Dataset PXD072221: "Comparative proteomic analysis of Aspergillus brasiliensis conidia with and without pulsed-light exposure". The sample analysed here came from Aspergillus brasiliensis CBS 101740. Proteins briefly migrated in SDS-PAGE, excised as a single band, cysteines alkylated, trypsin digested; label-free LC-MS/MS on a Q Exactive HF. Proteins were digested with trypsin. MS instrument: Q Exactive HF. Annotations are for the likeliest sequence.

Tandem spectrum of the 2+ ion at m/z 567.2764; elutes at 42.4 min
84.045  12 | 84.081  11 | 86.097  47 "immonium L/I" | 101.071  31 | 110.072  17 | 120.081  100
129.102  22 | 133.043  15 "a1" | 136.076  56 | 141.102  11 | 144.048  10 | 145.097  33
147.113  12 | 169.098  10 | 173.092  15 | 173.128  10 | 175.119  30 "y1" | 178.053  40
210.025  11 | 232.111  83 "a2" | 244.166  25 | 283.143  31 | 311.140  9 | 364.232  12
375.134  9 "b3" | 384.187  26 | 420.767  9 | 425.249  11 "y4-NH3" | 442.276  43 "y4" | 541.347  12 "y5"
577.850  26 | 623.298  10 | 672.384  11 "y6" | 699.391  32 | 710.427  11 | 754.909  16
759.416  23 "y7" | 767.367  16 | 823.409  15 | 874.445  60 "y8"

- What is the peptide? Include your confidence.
  C[Carbamidomethyl]VDSMVPIGR
Estimated confidence: very strong, 99%

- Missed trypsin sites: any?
  The peptide contains none.

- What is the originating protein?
  ATP synthase subunit alpha (ASPBRDRAFT_43049, A0A1L9UJ47), residues 109 to 118.

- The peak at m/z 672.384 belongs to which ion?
  It is y6 at m/z 672.384: the last 6 residues (MVPIGR), charge 1+.